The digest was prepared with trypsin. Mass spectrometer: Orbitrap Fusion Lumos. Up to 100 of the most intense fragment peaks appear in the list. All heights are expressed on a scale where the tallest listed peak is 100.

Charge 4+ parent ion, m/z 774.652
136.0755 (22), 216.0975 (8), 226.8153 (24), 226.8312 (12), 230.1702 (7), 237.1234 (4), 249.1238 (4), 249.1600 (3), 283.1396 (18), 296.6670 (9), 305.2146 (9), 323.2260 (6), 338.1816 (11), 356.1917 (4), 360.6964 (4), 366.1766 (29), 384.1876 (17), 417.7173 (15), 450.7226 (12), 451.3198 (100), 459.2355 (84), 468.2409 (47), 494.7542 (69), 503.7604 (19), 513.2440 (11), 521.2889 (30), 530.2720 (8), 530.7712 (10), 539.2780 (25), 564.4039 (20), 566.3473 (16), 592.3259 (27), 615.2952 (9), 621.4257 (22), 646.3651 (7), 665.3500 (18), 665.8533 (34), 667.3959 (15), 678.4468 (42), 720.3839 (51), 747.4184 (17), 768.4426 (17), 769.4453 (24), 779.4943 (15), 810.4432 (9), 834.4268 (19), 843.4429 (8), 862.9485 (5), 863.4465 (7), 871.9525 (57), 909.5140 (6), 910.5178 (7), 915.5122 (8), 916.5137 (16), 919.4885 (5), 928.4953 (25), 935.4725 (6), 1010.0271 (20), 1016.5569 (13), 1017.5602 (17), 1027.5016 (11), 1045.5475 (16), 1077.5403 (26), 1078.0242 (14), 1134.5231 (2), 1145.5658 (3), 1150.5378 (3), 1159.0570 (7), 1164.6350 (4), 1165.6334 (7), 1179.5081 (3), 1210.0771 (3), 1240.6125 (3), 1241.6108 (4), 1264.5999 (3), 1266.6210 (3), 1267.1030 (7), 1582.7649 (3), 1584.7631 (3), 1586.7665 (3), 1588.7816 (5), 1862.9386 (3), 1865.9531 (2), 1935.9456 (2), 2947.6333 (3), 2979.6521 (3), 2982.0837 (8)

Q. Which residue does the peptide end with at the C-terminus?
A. Lysine [K].

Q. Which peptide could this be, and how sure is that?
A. [TMTpro]-TDAQNTAAYIGNGDRAETYTGGLK[TMTpro] - confident

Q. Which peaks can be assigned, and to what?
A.
imm(Y): 136.08
int. NT: 216.10
tag ion: 305.21
y1: 451.32
b2: 521.29
y2: 564.40
b3: 592.33
y3: 621.43
y4: 678.45
b4: 720.38
y5: 779.49
b5: 834.43
y13++: 843.44
y14-H2O++: 862.95
y14-NH3++: 863.45
y14++: 871.95
y15-H2O++: 919.49
y15++: 928.50
b6: 935.47
y16++: 1010.03
y17++: 1045.55
b8: 1077.54
b19-NH3++: 1150.54
b19++: 1159.06
b9: 1240.61
b9 M+1: 1241.61

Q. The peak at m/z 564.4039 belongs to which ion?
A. The identity of the m/z 564.4039 peak is y2: the last 2 residues (LK), charge 1+.

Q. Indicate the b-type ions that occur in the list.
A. b2, b3, b4, b5, b6, b8, b9 and b19.